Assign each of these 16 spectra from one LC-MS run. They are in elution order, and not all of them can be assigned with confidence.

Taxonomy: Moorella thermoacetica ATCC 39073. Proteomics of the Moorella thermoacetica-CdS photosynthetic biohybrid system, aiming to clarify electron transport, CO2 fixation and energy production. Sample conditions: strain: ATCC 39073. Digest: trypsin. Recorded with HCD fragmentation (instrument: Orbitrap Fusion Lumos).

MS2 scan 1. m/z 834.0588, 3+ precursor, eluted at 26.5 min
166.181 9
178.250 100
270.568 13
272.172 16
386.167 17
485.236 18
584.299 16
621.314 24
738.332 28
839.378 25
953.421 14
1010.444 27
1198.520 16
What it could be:
- AGEQVVVGTGSASTGSTGNTGSTSSSGR via the M+1 peak (good)
PTMs: none; Backbone bonds with an ion: 8 of 27; Precursor neutral mass: 2499.155 Da (M+1 peak)
Fragment matches: 738.332 -> y8, 1010.444 -> y11, 839.378 -> y9, 485.236 -> b5, 386.167 -> b4, 1198.520 -> y13, 584.299 -> b6, 953.421 -> y10

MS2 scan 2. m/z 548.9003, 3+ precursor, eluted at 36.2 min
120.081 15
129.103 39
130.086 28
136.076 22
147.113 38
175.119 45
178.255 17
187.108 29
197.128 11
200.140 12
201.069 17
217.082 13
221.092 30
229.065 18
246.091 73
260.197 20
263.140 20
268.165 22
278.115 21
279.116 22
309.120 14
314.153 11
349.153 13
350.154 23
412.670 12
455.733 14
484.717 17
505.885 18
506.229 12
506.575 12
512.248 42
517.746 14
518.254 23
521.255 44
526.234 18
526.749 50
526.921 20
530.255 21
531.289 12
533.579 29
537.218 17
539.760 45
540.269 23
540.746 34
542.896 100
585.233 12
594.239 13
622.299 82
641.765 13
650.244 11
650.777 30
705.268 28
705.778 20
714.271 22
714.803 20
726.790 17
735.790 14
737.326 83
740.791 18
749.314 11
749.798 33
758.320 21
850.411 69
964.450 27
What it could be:
- ESQLEAMQSQEAGAK plus a calcium ion in place of two protons (+37.947 Da), site not determined (speculative)
Precursor neutral mass: 1643.679 Da
Fragment matches: 542.896 -> parent-H2O^3+, 129.103 -> y1-H2O, 147.113 -> y1, 749.798 -> y14-NH3^2+, 650.777 -> y12^2+, 130.086 -> y1-NH3, 758.320 -> y14^2+, 714.803 -> y13^2+, 505.885 -> y14^3+, 641.765 -> y12-H2O^2+, 594.239 -> y11^2+, 217.082 -> b2, 585.233 -> y11-H2O^2+, 200.140 -> y2-H2O, 749.314 -> y14-H2O^2+

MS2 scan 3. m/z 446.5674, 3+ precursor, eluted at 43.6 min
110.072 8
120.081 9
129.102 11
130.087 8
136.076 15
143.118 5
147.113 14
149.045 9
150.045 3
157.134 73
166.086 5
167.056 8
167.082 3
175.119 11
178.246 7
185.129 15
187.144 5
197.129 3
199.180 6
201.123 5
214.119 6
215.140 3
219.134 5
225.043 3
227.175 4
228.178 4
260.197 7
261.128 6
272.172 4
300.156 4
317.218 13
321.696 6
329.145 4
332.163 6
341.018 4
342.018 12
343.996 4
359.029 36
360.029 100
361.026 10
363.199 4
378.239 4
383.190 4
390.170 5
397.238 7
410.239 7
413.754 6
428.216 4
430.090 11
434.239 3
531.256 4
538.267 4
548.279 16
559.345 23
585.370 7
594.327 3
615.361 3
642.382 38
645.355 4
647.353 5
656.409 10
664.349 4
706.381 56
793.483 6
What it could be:
- VDAAAVYVNASTR via the M+1 peak (good)
PTMs: none; Backbone bonds with an ion: 6 of 12; Precursor neutral mass: 1336.680 Da (M+1 peak)
Fragment matches: 548.279 -> y5, 136.076 -> Imm-Y, 175.119 -> y1, 647.353 -> y6, 363.199 -> y3, 428.216 -> b5, 531.256 -> y5-NH3, 434.239 -> y4

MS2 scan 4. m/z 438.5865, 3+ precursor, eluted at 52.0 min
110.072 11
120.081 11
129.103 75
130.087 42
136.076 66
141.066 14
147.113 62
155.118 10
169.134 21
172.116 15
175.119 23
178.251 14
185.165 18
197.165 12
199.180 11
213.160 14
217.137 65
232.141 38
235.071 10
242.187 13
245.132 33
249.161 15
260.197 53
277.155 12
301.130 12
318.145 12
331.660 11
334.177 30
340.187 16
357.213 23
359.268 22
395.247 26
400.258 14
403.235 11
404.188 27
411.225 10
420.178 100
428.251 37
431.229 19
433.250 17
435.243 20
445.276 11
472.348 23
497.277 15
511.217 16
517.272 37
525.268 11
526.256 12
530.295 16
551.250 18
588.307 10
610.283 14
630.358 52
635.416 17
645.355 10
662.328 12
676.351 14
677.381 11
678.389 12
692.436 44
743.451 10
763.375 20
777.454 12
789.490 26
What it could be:
- KLDAD(-18.01)PGYLVIK (good)
PTMs: dehydration on D5; Backbone bonds with an ion: 10 of 11; Precursor neutral mass: 1312.738 Da
Fragment matches: 129.103 -> y1-H2O, 136.076 -> Imm-Y, 147.113 -> y1, 260.197 -> y2, 692.436 -> y6, 130.087 -> y1-NH3, 428.251 -> b4, 334.177 -> int. GYL, 395.247 -> y7^2+, 789.490 -> y7, 357.213 -> b3, 472.348 -> y4, 359.268 -> y3, 435.243 -> y8-NH3^2+, 431.229 -> int. PGYL, 635.416 -> y5, 530.295 -> int. PGYLV, 340.187 -> b3-NH3, 497.277 -> a5, 400.258 -> a4, 242.187 -> b2, 318.145 -> int. PGY, 331.660 -> b7-NH3^2+, 525.268 -> b5, 411.225 -> b4-NH3

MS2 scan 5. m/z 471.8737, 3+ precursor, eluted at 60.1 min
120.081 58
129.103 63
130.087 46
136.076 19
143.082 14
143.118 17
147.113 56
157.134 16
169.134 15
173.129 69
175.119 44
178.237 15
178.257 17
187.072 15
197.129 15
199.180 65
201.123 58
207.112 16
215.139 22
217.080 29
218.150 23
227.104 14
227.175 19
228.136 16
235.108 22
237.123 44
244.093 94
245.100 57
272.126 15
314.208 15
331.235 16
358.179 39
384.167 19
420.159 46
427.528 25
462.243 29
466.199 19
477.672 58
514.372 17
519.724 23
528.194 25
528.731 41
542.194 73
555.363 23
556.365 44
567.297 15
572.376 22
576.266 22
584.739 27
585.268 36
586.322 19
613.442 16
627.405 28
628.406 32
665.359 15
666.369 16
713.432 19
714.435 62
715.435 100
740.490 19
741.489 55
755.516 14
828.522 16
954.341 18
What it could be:
- DEIAGLSDDEIAK with a calcium ion in place of two protons (+37.947 Da) (unlocalised) (good)
Precursor neutral mass: 1412.599 Da
Fragment matches: 129.103 -> y1-H2O, 201.123 -> y2-NH3, 147.113 -> y1, 130.087 -> y1-NH3, 528.731 -> y10^2+, 585.268 -> y11^2+, 217.080 -> a2, 218.150 -> y2, 519.724 -> y10-H2O^2+, 576.266 -> y11-H2O^2+, 466.199 -> parent-NH3^3+, 954.341 -> b9, 331.235 -> y3, 314.208 -> y3-NH3

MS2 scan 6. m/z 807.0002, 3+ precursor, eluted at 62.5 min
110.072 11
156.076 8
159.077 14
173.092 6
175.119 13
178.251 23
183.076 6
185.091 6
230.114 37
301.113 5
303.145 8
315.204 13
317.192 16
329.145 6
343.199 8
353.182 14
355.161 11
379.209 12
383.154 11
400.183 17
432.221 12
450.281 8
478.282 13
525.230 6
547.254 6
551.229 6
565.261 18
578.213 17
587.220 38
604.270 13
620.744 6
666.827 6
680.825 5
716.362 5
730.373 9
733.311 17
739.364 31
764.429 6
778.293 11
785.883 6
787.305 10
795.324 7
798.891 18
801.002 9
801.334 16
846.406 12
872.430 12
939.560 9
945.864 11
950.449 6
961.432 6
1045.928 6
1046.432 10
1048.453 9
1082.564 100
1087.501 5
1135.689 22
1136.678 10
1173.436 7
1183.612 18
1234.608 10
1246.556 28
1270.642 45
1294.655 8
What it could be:
- EAQSLGYAEADPTSDIEGDDAAR with a calcium ion in place of two protons (+37.947 Da) (unlocalised) (good)
Precursor neutral mass: 2417.979 Da
Fragment matches: 1246.556 -> y12, 733.311 -> y7, 317.192 -> y3, 801.334 -> parent-NH3^3+, 604.270 -> y6, 175.119 -> y1, 432.221 -> y4, 846.406 -> y8, 945.864 -> y18^2+, 1046.432 -> y20^2+ iso1, 1048.453 -> y10, 801.002 -> parent-H2O^3+, 1173.436 -> b11, 961.432 -> y9, 183.076 -> b2-H2O, 173.092 -> a2, 329.145 -> b3, 547.254 -> y5, 1045.928 -> y20^2+

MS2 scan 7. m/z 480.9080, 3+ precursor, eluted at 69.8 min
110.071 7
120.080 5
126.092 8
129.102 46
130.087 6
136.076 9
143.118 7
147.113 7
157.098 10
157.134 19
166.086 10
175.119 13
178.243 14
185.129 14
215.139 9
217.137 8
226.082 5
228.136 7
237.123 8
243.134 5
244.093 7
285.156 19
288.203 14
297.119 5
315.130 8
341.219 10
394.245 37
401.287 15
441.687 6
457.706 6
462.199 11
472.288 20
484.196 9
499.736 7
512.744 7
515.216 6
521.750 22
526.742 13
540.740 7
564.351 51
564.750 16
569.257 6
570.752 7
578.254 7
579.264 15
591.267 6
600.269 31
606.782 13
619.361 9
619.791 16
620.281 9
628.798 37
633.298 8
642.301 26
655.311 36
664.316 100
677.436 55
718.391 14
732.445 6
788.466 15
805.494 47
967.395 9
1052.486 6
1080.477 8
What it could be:
- IAVDMVNEGLITK + a calcium ion in place of two protons (+37.947 Da) (site open) (good)
Precursor neutral mass: 1439.702 Da
Fragment matches: 664.316 -> y12^2+, 129.102 -> y1-H2O, 628.798 -> y11^2+, 655.311 -> y12-H2O^2+, 521.750 -> y9^2+, 157.134 -> a2, 619.791 -> y11-H2O^2+, 579.264 -> y10^2+, 185.129 -> b2, 620.281 -> y11-NH3^2+, 967.395 -> b9, 1080.477 -> b10, 147.113 -> y1, 570.752 -> y10-NH3^2+, 512.744 -> y9-H2O^2+, 130.087 -> y1-NH3

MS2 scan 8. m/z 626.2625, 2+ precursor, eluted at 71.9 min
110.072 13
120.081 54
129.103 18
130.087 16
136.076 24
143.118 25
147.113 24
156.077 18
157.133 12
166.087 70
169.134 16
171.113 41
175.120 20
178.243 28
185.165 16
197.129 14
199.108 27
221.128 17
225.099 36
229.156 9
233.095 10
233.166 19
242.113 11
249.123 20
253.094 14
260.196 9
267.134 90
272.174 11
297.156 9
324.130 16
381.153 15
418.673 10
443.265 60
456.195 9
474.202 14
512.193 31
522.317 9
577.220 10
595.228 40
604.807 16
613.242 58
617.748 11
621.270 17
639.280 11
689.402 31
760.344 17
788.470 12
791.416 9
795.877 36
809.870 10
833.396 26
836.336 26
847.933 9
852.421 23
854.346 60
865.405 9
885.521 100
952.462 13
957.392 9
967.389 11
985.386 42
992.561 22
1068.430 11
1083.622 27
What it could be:
- DHAGMTPSGMTF (firm)
PTMs: none; Backbone bonds with an ion: 8 of 11; Precursor neutral mass: 1250.510 Da; Peptide ends: one end was not made by the enzyme
Fragment matches: 267.134 -> y2, 166.087 -> y1, 854.346 -> b9, 613.242 -> b6, 120.081 -> Imm-F, 985.386 -> b10, 171.113 -> int. TP-CO, 595.228 -> b6-H2O, 225.099 -> a2, 512.193 -> b5, 199.108 -> int. TP, 836.336 -> b9-H2O, 249.123 -> y2-H2O, 621.270 -> y6-H2O, 324.130 -> b3, 381.153 -> b4, 474.202 -> int. PSGMT, 253.094 -> b2, 110.072 -> Imm-H, 1068.430 -> b11-H2O, 617.748 -> parent-NH3^2+, 242.113 -> int. PSG, 639.280 -> y6, 233.095 -> int. MT, 418.673 -> b9-H2O^2+, 957.392 -> a10

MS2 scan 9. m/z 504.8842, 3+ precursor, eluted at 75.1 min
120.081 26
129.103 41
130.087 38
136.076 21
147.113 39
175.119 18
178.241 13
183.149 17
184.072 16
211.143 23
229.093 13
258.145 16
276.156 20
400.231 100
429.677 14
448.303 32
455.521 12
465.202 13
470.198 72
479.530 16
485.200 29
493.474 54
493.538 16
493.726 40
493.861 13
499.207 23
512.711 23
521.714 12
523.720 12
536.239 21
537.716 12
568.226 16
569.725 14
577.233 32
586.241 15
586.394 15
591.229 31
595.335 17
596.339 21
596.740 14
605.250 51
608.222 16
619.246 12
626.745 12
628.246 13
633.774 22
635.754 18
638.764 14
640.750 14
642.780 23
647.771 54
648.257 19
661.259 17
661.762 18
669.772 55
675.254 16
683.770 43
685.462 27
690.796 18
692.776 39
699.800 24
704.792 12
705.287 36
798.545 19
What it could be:
- NNIEFMVTSYEK with a calcium ion in place of two protons (+37.947 Da) (unlocalised) (tentative)
Precursor neutral mass: 1511.631 Da
Fragment matches: 129.103 -> y1-H2O, 147.113 -> y1, 130.087 -> y1-NH3, 577.233 -> y9-H2O^2+, 120.081 -> Imm-F, 699.800 -> y11^2+, 642.780 -> y10^2+, 499.207 -> parent-NH3^3+, 633.774 -> y10-H2O^2+, 136.076 -> Imm-Y, 276.156 -> y2, 690.796 -> y11-H2O^2+, 258.145 -> y2-H2O, 586.241 -> y9^2+, 229.093 -> b2

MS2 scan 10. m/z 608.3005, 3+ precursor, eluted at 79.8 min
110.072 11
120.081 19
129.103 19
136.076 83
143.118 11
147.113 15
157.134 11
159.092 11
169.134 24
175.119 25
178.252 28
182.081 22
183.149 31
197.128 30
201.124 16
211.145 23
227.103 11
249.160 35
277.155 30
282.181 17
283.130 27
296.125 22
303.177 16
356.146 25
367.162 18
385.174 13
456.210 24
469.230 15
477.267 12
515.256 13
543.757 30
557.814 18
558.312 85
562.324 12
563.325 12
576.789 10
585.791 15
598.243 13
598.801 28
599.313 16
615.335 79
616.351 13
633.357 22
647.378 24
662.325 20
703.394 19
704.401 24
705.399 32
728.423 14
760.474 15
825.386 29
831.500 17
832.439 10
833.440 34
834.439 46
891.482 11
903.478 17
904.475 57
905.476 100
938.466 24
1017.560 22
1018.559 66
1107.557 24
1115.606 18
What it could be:
- VDEGNTVTDYLPEEIK via the M+1 peak (good)
PTMs: none; Backbone bonds with an ion: 5 of 15; Precursor neutral mass: 1821.880 Da (M+1 peak)
Fragment matches: 136.076 -> Imm-Y, 615.335 -> y5, 1107.557 -> y9, 129.103 -> y1-H2O, 147.113 -> y1, 728.423 -> y6, 598.243 -> b6-H2O, 891.482 -> y7

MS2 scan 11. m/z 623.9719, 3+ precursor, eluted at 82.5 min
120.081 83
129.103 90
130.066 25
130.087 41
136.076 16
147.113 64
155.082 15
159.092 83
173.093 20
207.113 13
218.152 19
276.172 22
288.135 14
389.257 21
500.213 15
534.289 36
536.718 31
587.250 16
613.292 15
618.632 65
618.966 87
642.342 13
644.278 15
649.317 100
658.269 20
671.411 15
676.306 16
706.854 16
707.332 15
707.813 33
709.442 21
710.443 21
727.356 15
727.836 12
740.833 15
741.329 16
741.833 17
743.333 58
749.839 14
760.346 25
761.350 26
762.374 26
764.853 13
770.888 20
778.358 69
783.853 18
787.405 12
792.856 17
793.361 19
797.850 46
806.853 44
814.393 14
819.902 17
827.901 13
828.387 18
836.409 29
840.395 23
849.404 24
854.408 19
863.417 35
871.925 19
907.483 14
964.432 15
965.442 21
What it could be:
- FKLPN(+0.98)GFTWEDGSGSVK (good)
PTMs: deamidation on N5; Backbone bonds with an ion: 8 of 16; Precursor neutral mass: 1868.894 Da
Fragment matches: 649.317 -> y7, 129.103 -> y1-H2O, 159.092 -> Imm-W, 120.081 -> Imm-F, 778.358 -> y8, 147.113 -> y1, 130.087 -> y1-NH3, 534.289 -> y6, 760.346 -> y8-H2O, 276.172 -> b2, 389.257 -> b3, 741.833 -> y14^2+ iso1, 741.329 -> y14^2+, 740.833 -> b13^2+, 964.432 -> y9, 787.405 -> b7-H2O

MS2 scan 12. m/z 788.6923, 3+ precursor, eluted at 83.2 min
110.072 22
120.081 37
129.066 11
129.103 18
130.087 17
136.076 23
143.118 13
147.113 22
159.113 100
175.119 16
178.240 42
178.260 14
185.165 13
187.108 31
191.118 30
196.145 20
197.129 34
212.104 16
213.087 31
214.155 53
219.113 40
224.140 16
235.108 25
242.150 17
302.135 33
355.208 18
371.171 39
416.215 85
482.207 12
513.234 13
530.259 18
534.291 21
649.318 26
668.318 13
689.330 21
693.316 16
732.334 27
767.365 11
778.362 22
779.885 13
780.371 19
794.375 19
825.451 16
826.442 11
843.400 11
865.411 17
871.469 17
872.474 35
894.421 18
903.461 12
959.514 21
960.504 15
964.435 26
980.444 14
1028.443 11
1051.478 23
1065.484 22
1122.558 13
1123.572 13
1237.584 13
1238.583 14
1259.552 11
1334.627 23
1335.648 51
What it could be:
- SVDFEGIGSNVSVADATYNPGDK + a sodium ion in place of a proton (+21.982 Da) (site open) (good)
Precursor neutral mass: 2363.055 Da
Fragment matches: 159.113 -> a2, 416.215 -> y4, 120.081 -> Imm-F, 302.135 -> b3, 187.108 -> b2, 1051.478 -> y10, 136.076 -> Imm-Y, 147.113 -> y1, 794.375 -> y7, 129.103 -> y1-H2O, 530.259 -> y5, 865.411 -> y8, 130.087 -> y1-NH3, 693.316 -> y6, 980.444 -> y9, 1238.583 -> y12 iso1, 1237.584 -> y12, 513.234 -> y5-NH3, 482.207 -> y9-NH3^2+, 1028.443 -> b10

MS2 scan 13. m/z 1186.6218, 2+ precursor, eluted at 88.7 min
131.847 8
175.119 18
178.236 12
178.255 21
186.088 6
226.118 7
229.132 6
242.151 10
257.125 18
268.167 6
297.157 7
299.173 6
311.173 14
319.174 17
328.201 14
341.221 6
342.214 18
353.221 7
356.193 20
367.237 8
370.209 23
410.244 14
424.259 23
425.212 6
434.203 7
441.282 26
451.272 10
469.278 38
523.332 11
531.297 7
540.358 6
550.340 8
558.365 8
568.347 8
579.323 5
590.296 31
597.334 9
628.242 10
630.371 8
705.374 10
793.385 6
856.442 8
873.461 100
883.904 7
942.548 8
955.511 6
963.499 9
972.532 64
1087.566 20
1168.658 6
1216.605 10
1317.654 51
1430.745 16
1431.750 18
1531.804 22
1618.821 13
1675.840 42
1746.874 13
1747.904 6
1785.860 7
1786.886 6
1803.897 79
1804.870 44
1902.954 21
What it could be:
- VGAGALVGAGSTITEDVPAGSMALAR via the M+1 peak (firm)
PTMs: none; Backbone bonds with an ion: 14 of 25; Precursor neutral mass: 2371.229 Da (M+1 peak)
Fragment matches: 873.461 -> y9, 1803.897 -> y19, 972.532 -> y10, 1317.654 -> y13, 1675.840 -> y17, 469.278 -> b6, 441.282 -> a6, 1902.954 -> y20, 1087.566 -> y11, 356.193 -> b5, 257.125 -> int. GAGA, 1431.750 -> y14 iso1, 175.119 -> y1, 342.214 -> y3-NH3, 1430.745 -> y14, 328.201 -> a5, 1618.821 -> y16, 1746.874 -> y18, 451.272 -> b6-H2O, 242.151 -> int. GAL, 705.374 -> y7, 1216.605 -> y12, 568.347 -> b7, 550.340 -> b7-H2O, 856.442 -> y9-NH3, 226.118 -> int. PAG, 341.221 -> int. GALV, 186.088 -> int. GAG, 229.132 -> y2-NH3, 1786.886 -> y19-NH3, 955.511 -> y10-NH3, 268.167 -> int. VPA

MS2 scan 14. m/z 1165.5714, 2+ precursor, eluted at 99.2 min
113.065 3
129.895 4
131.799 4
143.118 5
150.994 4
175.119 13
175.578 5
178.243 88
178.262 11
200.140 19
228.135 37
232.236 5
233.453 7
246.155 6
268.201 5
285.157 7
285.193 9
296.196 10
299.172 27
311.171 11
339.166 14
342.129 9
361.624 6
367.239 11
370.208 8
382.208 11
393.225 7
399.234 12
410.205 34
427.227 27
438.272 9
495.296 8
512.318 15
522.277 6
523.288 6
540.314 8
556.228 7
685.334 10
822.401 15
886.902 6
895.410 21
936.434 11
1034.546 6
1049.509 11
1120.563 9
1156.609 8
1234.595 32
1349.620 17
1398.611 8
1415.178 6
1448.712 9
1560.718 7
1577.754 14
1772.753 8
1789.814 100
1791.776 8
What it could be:
- NLAAGIPDEVDNALNHYEFAR via the M+1 peak (firm)
PTMs: none; Backbone bonds with an ion: 18 of 20; Precursor neutral mass: 2329.128 Da (M+1 peak)
Fragment matches: 1789.814 -> y15, 228.135 -> b2, 410.205 -> b5-NH3, 1234.595 -> y10, 427.227 -> b5, 299.172 -> b3, 895.410 -> y15^2+, 200.140 -> a2, 1349.620 -> y11, 512.318 -> a6, 822.401 -> y6, 1577.754 -> y13, 175.119 -> y1, 399.234 -> a5, 1049.509 -> y8, 936.434 -> y7, 685.334 -> y5, 1448.712 -> y12, 342.129 -> int. PDE, 1120.563 -> y9, 370.208 -> b4, 540.314 -> b6, 556.228 -> int. PDEVD, 393.225 -> y3, 1560.718 -> y13-NH3, 522.277 -> y4, 886.902 -> y15-NH3^2+, 523.288 -> b6-NH3, 246.155 -> y2

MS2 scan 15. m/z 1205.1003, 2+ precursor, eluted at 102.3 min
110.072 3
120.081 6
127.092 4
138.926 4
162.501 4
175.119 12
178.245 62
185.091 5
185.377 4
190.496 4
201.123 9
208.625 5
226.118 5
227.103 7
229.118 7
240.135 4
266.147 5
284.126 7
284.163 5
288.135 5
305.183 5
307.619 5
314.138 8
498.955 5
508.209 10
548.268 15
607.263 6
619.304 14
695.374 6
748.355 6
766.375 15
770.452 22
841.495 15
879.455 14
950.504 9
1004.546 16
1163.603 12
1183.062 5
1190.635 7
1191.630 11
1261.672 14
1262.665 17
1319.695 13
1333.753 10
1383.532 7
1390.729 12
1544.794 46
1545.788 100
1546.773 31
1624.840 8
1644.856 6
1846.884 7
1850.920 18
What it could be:
- GTVTGFSDVPADAWYAPSVAAAVR via the M+1 peak (good)
PTMs: none; Backbone bonds with an ion: 7 of 23; Precursor neutral mass: 2408.186 Da (M+1 peak)
Fragment matches: 1545.788 -> y15 iso1, 1544.794 -> y15, 770.452 -> y8, 1262.665 -> y12 iso1, 1004.546 -> y10, 841.495 -> y9, 1261.672 -> y12, 175.119 -> y1, 1191.630 -> y11 iso1, 284.126 -> int. PAD, 1190.635 -> y11, 120.081 -> Imm-F, 284.163 -> int. PSV, 240.135 -> b3-H2O

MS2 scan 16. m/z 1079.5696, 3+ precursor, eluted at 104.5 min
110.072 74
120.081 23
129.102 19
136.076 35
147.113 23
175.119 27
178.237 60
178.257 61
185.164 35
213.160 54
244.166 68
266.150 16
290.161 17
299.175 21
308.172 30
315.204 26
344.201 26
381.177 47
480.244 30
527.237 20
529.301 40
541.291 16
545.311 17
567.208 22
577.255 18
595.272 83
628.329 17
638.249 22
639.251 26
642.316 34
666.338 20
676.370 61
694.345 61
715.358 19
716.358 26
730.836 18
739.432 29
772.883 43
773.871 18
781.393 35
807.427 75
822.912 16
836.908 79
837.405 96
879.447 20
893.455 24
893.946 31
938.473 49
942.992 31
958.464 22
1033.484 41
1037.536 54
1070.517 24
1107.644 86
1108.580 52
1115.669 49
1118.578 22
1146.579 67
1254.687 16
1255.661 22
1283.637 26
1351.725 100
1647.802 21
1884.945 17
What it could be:
- VLMFSHGFNIHFNQIVPPADVDVIMVAPK via the M+1 peak (firm)
PTMs: none; Backbone bonds with an ion: 15 of 28; Precursor neutral mass: 3235.687 Da (M+1 peak)
Fragment matches: 1351.725 -> y13, 837.405 -> b14^2+ iso1, 595.272 -> int. PPADVD, 836.908 -> b14^2+, 110.072 -> Imm-H, 244.166 -> y2, 1146.579 -> b10, 676.370 -> y13^2+, 213.160 -> b2, 381.177 -> int. PPAD, 772.883 -> b13^2+, 1033.484 -> b9, 185.164 -> a2, 642.316 -> b11^2+, 942.992 -> b16^2+, 480.244 -> int. PPADV, 716.358 -> b6 iso1, 315.204 -> y3, 344.201 -> b3, 1283.637 -> b11, 893.455 -> b15^2+, 120.081 -> Imm-F, 147.113 -> y1, 1118.578 -> a10, 527.237 -> int. HFNQ, 129.102 -> y1-H2O, 715.358 -> b6, 545.311 -> y5, 1884.945 -> b16, 266.150 -> int. PPA, 1254.687 -> y12